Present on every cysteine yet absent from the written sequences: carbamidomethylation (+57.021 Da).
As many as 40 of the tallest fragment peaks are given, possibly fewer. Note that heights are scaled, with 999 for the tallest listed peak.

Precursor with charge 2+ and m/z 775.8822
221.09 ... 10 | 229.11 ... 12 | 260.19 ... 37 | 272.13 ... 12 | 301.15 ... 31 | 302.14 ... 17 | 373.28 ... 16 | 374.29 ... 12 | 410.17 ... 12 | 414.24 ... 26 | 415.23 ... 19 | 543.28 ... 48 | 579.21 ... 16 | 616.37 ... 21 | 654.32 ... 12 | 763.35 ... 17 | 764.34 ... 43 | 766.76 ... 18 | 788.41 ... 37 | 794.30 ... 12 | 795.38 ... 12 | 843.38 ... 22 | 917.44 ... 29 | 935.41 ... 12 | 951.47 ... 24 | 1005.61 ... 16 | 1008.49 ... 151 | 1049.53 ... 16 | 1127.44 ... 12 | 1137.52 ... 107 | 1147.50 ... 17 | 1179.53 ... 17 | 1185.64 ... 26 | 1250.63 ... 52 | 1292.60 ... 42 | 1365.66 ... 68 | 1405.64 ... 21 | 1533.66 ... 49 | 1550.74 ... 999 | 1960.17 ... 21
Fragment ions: y(2) at 260.19; y(3) at 373.28; y(5) at 616.37; y(7) at 788.41; y(8) at 951.47; y(9) at 1008.49; y(10) at 1137.52; y(11) at 1250.63; y(12) at 1365.66; b(3) at 301.15; b(4) at 414.24; b(5) at 543.28; b(7) at 763.35; b(9) at 935.41; b(9)-H2O at 917.44; parent at 1550.74
ID: GKDIEGYGDQDLLK
Estimated probability: 50%
Also possible: GKDLEGYGDQDILK (prob. 50%)
Measured neutral mass: 1549.750 Da

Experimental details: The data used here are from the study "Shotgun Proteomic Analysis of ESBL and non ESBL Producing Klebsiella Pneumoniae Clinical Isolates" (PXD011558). Taxonomy: Klebsiella pneumoniae subsp. pneumoniae KP5-1. The proteins were cleaved with trypsin. Measurements were performed with TripleTOF 5600 as the instrument.